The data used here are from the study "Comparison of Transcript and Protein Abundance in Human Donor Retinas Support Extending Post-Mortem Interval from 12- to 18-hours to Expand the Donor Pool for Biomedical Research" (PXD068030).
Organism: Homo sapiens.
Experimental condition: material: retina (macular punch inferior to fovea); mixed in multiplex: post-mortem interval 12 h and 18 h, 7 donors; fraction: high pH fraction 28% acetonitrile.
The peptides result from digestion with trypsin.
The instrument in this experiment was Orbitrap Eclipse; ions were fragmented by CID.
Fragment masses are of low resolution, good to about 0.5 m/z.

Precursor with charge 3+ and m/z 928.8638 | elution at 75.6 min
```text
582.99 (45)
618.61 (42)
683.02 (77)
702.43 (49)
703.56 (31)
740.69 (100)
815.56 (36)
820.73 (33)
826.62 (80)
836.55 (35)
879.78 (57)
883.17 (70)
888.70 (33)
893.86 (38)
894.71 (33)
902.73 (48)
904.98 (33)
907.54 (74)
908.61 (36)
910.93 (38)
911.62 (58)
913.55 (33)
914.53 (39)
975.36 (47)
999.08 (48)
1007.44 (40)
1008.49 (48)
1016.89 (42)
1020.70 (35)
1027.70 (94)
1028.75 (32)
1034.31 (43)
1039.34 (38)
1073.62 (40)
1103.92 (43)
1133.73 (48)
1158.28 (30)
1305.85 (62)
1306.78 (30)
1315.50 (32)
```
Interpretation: (tmtpro)-GLGAVILVHAEN(deam)GDLIAQEQK(tmtpro) - 95%
Formula: C111[13C]14H208N28[15N]4O38 | Calculated mass: 2783.5678 Da | Mass error: +0.6 ppm | Backbone bonds with an ion: 13 of 20 | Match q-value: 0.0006 | Source protein: Dihydropyrimidinase-related protein 1 (CRMP1, Q14194) | Taxon: Homo sapiens | Neutral mass: 2783.570 Da | Order not shown by the fragments: G1-V5, L7-V8, G13-D14, Q20-K21
Matched peaks: 836.55 is y(4), 907.54 is y(5), 1020.70 is y(6), 1133.73 is y(7), 1305.85 is y(9), 879.78 is y(13)^2+, 702.43 is b(5), 815.56 is b(6), 1027.70 is b(8), 582.99 is b(9)^2+, 618.61 is b(10)^2+, 683.02 is b(11)^2+, 740.69 is b(12)^2+, 826.62 is b(14)^2+, 883.17 is b(15)^2+, 975.36 is b(17)^2+, 1039.34 is b(18)^2+, 1103.92 is b(19)^2+, 1158.28 is b(20)-18^2+, 908.61 is y(5) M+1, 1028.75 is b(8) M+1, 1306.78 is y(9) M+1